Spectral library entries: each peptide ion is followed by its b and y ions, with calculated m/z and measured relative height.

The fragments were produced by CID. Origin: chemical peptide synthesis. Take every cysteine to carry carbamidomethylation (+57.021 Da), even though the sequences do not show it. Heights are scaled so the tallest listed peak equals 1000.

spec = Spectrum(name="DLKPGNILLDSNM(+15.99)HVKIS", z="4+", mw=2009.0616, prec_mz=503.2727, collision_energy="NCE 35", mzs=[174.12, 179.11, 195.12, 219.13, 229.12, 244.14, 256.15, 282.15, 292.18, 311.16, 313.17, 347.23, 357.21, 365.70, 369.71, 387.20, 422.72, 424.89, 426.25, 446.30, 454.27, 462.59, 466.24, 482.79, 511.29, 519.61, 522.26, 523.75, 540.31, 551.96, 555.29, 580.29, 583.36, 594.66, 597.99, 625.33, 632.35, 635.68, 636.83, 640.85, 693.38, 714.36, 730.39, 738.41, 750.40, 827.44, 832.43, 844.43, 851.50, 891.48, 896.47, 931.47, 964.58, 1046.49, 1280.68], intensities=[1, 1, 1, 19, 31, 3, 1, 2, 1, 3, 14, 28, 40, 4, 136, 100, 12, 269, 354, 26, 6, 52, 66, 52, 9, 6, 5, 406, 11, 53, 6, 1000, 26, 136, 13, 200, 13, 24, 649, 34, 26, 3, 4, 318, 2, 3, 1, 1, 37, 2, 1, 1, 1, 1, 1], ion=["y3^2", "b3^2", "y5^3", "y2", "b2", "y6^3", "b5^2", "y7^3", "y5^2", "y8^3", "b6^2", "y3", "b3", "y6^2", "b7^2", "y10^3", "y7^2", "y11^3", "b8^2", "y4", "b4", "y12^3", "y8^2", "b9^2", "b5", "y14^3", "b14^3", "y9^2", "b10^2", "y15^3", "b15^3", "y10^2", "y5", "y16^3", "b16^3", "b6", "y17^3", "b17^3", "y11^2", "b12^2", "y12^2", "b13^2", "y6", "b7", "y13^2", "y15^2", "b15^2", "y7", "b8", "y16^2", "b16^2", "y8", "b9", "y9", "b12"])

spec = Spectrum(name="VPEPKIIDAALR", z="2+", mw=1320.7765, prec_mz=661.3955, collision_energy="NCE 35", mzs=[197.13, 288.20, 326.17, 359.24, 386.24, 389.25, 423.22, 430.28, 446.76, 450.29, 482.28, 498.81, 517.80, 545.30, 551.32, 563.33, 574.34, 611.86, 664.40, 771.47, 777.49, 892.51, 899.57, 963.55, 996.62, 1034.59, 1125.66, 1147.67, 1222.72], intensities=[26, 14, 123, 21, 1, 1, 8, 883, 4, 125, 3, 1000, 5, 176, 44, 89, 4, 974, 3, 502, 34, 381, 80, 9, 988, 20, 188, 45, 23], ion=["b2", "y2", "b3", "y3", "y7^2", "b7^2", "b4", "y4", "b8^2", "y8^2", "b9^2", "y9^2", "b10^2", "y5", "b5", "y10^2", "b11^2", "y11^2", "b6", "y7", "b7", "b8", "y8", "b9", "y9", "b10", "y10", "b11", "y11"])

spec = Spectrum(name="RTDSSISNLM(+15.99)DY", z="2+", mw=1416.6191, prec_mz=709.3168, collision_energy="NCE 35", mzs=[258.16, 297.11, 373.18, 374.19, 431.21, 444.14, 460.22, 487.75, 547.25, 557.23, 561.27, 618.78, 660.33, 671.27, 747.36, 758.30, 861.41, 871.39, 958.42, 974.49, 1045.45, 1121.53, 1160.48, 1236.55, 1261.53], intensities=[9, 196, 43, 6, 12, 358, 65, 75, 122, 215, 143, 608, 1000, 167, 283, 584, 292, 72, 52, 531, 43, 447, 17, 46, 1], ion=["b2", "y2", "b3", "b7^2", "b8^2", "y3", "b4", "b9^2", "b5", "y4", "b10^2", "b11^2", "b6", "y5", "b7", "y6", "b8", "y7", "y8", "b9", "y9", "b10", "y10", "b11", "y11"])

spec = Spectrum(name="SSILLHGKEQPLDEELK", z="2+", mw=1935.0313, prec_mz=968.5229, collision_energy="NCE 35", mzs=[288.16, 389.24, 401.24, 486.26, 514.32, 518.28, 547.30, 550.78, 595.83, 633.31, 643.34, 651.38, 652.37, 708.40, 711.86, 746.39, 768.41, 774.41, 824.95, 836.50, 838.93, 843.45, 881.49, 895.47, 971.50, 1093.60, 1100.55, 1190.65, 1228.64, 1285.66, 1303.74, 1418.76, 1422.72, 1535.81, 1547.81, 1648.89, 1676.85, 1789.93], intensities=[62, 75, 70, 47, 66, 307, 72, 45, 12, 196, 58, 399, 122, 147, 381, 60, 185, 137, 258, 166, 588, 720, 272, 696, 18, 642, 235, 19, 215, 1000, 152, 673, 681, 84, 85, 7, 96, 42], ion=["b3", "y3", "b4", "y8^2", "b5", "y4", "b10^2", "y9^2", "b11^2", "y5", "y11^2", "b6", "b12^2", "b7", "y12^2", "y6", "y13^2", "b14^2", "y14^2", "b8", "b15^2", "y7", "y15^2", "b16^2", "y8", "b10", "y9", "b11", "y10", "y11", "b12", "b13", "y12", "y13", "b14", "y14", "b15", "b16"])

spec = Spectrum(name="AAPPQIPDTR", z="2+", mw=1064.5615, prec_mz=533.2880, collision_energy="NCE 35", mzs=[175.12, 240.13, 276.17, 301.17, 337.19, 365.20, 391.19, 413.72, 462.25, 465.25, 488.25, 497.77, 578.33, 601.33, 675.38, 729.39, 790.41, 826.44, 891.46, 923.49], intensities=[3, 8, 41, 1, 1, 1, 1, 1, 1000, 26, 21, 4, 23, 4, 1, 1, 17, 15, 3, 11], ion=["y1", "b3", "y2", "y5^2", "b4", "y6^2", "y3", "y7^2", "y8^2", "b5", "y4", "y9^2", "b6", "y5", "b7", "y6", "b8", "y7", "b9", "y8"])

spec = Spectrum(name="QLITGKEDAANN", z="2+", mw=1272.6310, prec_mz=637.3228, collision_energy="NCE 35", mzs=[242.15, 247.10, 318.14, 355.23, 385.72, 389.18, 409.69, 443.24, 456.28, 460.21, 504.20, 516.75, 571.30, 573.29, 761.34, 770.44, 818.36, 885.47, 919.41, 956.50, 1027.54, 1032.50, 1141.58, 1145.58], intensities=[213, 189, 144, 365, 59, 95, 6, 42, 153, 188, 106, 99, 1000, 72, 67, 22, 403, 95, 877, 125, 220, 377, 59, 11], ion=["b2", "y2", "y3", "b3", "b7^2", "y4", "y8^2", "b8^2", "b4", "y9^2", "y5", "y10^2", "b11^2", "y11^2", "y7", "b7", "y8", "b8", "y9", "b9", "b10", "y10", "b11", "y11"])

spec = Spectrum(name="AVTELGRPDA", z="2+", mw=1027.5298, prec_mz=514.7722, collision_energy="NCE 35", mzs=[171.11, 205.08, 258.13, 272.16, 302.13, 364.21, 379.20, 401.20, 412.73, 429.72, 458.24, 470.25, 479.25, 514.29, 515.26, 571.31, 628.34, 727.41, 757.38, 824.46, 858.43, 939.49, 957.50], intensities=[81, 14, 3, 97, 745, 10, 13, 179, 21, 1000, 180, 188, 49, 1, 3, 115, 462, 944, 210, 4, 495, 10, 1], ion=["b2", "y2", "y5^2", "b3", "y3", "b7^2", "y7^2", "b4", "b8^2", "y8^2", "y4", "b9^2", "y9^2", "b5", "y5", "b6", "y6", "b7", "y7", "b8", "y8", "b9", "y9"])

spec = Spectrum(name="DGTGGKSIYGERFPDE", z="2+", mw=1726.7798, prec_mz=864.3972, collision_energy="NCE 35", mzs=[263.09, 274.10, 331.12, 360.14, 388.15, 440.21, 507.21, 516.24, 533.25, 563.26, 603.27, 611.30, 663.31, 670.83, 684.83, 699.34, 716.36, 727.85, 733.36, 778.37, 790.87, 792.35, 806.88, 849.37, 879.42, 936.44, 1012.44, 1065.48, 1125.52, 1212.55, 1221.59, 1340.65, 1368.65, 1397.67, 1454.69, 1465.71], intensities=[2, 3, 4, 59, 14, 4, 50, 59, 7, 1, 43, 40, 149, 65, 51, 80, 78, 115, 164, 80, 780, 74, 1000, 177, 31, 13, 418, 87, 150, 386, 55, 23, 74, 17, 12, 2], ion=["y2", "b3", "b4", "y3", "b5", "b9^2", "y4", "b6", "b11^2", "y9^2", "b7", "b12^2", "y5", "y11^2", "b13^2", "y12^2", "b8", "y13^2", "b14^2", "y14^2", "b15^2", "y6", "y15^2", "y7", "b9", "b10", "y8", "b11", "y9", "y10", "b12", "y11", "b13", "y12", "y13", "b14"])

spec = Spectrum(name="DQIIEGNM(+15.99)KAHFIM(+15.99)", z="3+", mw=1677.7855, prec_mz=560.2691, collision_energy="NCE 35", mzs=[166.05, 244.09, 279.14, 282.14, 357.18, 381.70, 426.21, 455.22, 470.26, 512.24, 523.25, 563.26, 599.30, 605.27, 627.30, 634.30, 656.33, 661.82, 700.84, 718.36, 757.38, 762.40, 770.37, 782.39, 909.43, 917.40, 1023.48, 1045.50, 1080.50, 1116.54, 1253.59], intensities=[31, 167, 33, 11, 96, 58, 28, 21, 71, 67, 125, 5, 49, 165, 55, 56, 55, 423, 73, 1000, 219, 38, 27, 25, 30, 7, 5, 3, 1, 1, 1], ion=["y1", "b2", "y2", "y4^2", "b3", "y6^2", "y3", "y7^2", "b4", "y8^2", "b9^2", "y4", "b5", "y10^2", "b11^2", "y5", "b6", "y11^2", "b12^2", "y12^2", "b13^2", "y6", "b7", "y13^2", "y7", "b8", "y8", "b9", "y9", "b10", "b11"])

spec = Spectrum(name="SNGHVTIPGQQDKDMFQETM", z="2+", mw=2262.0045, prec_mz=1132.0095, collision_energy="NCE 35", mzs=[380.15, 396.16, 495.23, 496.25, 508.21, 560.28, 596.28, 655.28, 709.36, 786.32, 804.88, 806.42, 834.37, 863.44, 901.34, 934.43, 942.44, 991.50, 1006.96, 1029.44, 1031.47, 1057.48, 1088.49, 1119.55], intensities=[5, 71, 168, 80, 60, 35, 146, 60, 1000, 22, 11, 25, 18, 16, 57, 75, 88, 107, 468, 175, 205, 37, 52, 18], ion=["y3", "b4", "b5", "b10^2", "y4", "b11^2", "b6", "y5", "b7", "y6", "b15^2", "b8", "y14^2", "b9", "y7", "y16^2", "b17^2", "b10", "b18^2", "y8", "y18^2", "b19^2", "y19^2", "b11"])

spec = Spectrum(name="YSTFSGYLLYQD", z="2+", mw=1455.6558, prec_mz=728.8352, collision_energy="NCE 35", mzs=[251.10, 262.10, 352.15, 425.17, 499.22, 538.25, 586.25, 643.27, 651.33, 806.34, 814.40, 871.42, 919.42, 958.45, 1032.50, 1105.52, 1195.57, 1206.57, 1323.63], intensities=[7, 103, 14, 589, 60, 544, 61, 57, 766, 556, 85, 152, 581, 151, 1000, 45, 296, 3, 32], ion=["b2", "y2", "b3", "y3", "b4", "y4", "b5", "b6", "y5", "b7", "y6", "y7", "b8", "y8", "b9", "y9", "b10", "y10", "b11"])